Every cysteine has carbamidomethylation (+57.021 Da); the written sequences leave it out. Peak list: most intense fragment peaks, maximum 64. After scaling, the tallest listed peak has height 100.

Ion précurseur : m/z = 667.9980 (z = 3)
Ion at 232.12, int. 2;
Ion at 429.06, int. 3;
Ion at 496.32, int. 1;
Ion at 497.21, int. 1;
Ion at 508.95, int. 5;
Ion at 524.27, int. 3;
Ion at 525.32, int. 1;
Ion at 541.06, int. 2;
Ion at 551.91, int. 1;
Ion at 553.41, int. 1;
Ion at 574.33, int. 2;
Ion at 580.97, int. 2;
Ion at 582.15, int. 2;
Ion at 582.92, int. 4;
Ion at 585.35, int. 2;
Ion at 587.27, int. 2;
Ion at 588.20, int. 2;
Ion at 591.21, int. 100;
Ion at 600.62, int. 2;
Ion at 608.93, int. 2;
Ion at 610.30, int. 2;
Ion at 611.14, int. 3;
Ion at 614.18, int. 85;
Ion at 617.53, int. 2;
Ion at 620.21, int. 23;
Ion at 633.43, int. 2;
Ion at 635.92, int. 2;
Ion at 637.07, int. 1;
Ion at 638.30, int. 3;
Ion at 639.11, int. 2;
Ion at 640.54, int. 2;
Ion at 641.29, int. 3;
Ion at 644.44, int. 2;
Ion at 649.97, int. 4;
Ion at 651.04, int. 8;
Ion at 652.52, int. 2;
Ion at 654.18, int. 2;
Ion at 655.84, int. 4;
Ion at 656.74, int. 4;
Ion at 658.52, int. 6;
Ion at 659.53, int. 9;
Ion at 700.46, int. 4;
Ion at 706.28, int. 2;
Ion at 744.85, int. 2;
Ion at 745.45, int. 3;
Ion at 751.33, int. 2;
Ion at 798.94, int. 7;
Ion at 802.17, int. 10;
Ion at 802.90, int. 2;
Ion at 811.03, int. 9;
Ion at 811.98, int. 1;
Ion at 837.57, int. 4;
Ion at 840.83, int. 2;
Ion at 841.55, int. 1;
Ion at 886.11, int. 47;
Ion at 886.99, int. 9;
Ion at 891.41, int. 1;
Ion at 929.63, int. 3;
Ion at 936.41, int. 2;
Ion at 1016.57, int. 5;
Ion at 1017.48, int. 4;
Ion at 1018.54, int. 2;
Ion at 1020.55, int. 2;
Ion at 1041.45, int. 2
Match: SGSPANFAAYTALLNPHDR
Confidence in the match: very high
PTMs: none | Elemental formula: C88H132N26O28 | Calculated monoisotopic mass: 2000.9704 Da | Bonds covered: 8 of 18 | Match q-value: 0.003 | Order taken from the database: S1-G2, F7-A8, A9-L14, P16-R19
What each peak is: 524.27 -> y4, 591.21 -> y16³⁺, 614.18 -> y17-H2O³⁺, 620.21 -> y17³⁺ or y5-H2O, 635.92 -> y11²⁺, 638.30 -> y5, 744.85 -> y13²⁺, 802.17 -> y14²⁺, 837.57 -> y15²⁺, 886.11 -> y16²⁺, 929.63 -> y17²⁺

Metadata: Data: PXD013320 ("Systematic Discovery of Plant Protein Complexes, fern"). The specimen is from Ceratopteris richardii. Recorded for this sample: run type: fraction series; material: frond extract; extract: native extract, size exclusion chromatography. Proteins were cut into peptides with trypsin. The spectra were recorded on Orbitrap Fusion. Expect fragment mass errors of up to 0.5 m/z.